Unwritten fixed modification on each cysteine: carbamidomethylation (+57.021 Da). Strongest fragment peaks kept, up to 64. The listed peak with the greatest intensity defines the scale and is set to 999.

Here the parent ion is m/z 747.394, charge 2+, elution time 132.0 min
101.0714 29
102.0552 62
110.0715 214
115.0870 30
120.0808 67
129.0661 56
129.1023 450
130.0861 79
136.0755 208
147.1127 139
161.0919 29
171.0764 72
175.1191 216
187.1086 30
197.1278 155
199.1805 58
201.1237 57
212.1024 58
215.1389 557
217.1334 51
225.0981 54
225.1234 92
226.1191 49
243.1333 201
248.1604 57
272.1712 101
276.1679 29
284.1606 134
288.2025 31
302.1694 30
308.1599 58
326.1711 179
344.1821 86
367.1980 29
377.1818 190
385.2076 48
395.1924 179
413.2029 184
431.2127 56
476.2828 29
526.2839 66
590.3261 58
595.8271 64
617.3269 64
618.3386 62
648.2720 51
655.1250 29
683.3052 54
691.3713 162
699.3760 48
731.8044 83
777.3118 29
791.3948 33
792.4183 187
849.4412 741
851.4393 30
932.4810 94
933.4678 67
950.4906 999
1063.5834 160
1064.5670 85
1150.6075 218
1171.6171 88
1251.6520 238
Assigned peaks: 175.1191 (y1) | 276.1679 (y2) | 476.2828 (y4) | 590.3261 (y5) | 691.3713 (y6) | 792.4183 (y7) | 849.4412 (y8) | 950.4906 (y9) | 1063.5834 (y10) | 1150.6075 (y11) | 1251.6520 (y12) | 243.1333 (b2) | 344.1821 (b3) | 431.2127 (b4) | 932.4810 (y9-H2O) | 933.4678 (y9-NH3) | 617.3269 (y12-H2O++) | 225.1234 (b2-H2O) | 326.1711 (b3-H2O) | 413.2029 (b4-H2O) | 526.2839 (b5-H2O) | 102.0552 (a1) | 215.1389 (a2) | 201.1237 (internal SL) | 284.1606 (internal ITS-H2O) | 302.1694 (internal ITS)
Best candidate: EITSLTGTTNSITR
How sure: 0.99
Modified residues: none
Molecular formula: C61H108N18O25
Matched intensity: 61%
Bond coverage: 11 of 13
Protein match: Calcium-binding and spermatid-specific protein 1 (CABS1, Q96KC9)
Residues: 95-108
Order not shown by the fragments: E1-I2, S11-I12

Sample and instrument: In terms of species, the sample is from Homo sapiens. Digestion: trypsin. Fragmentation mode: HCD.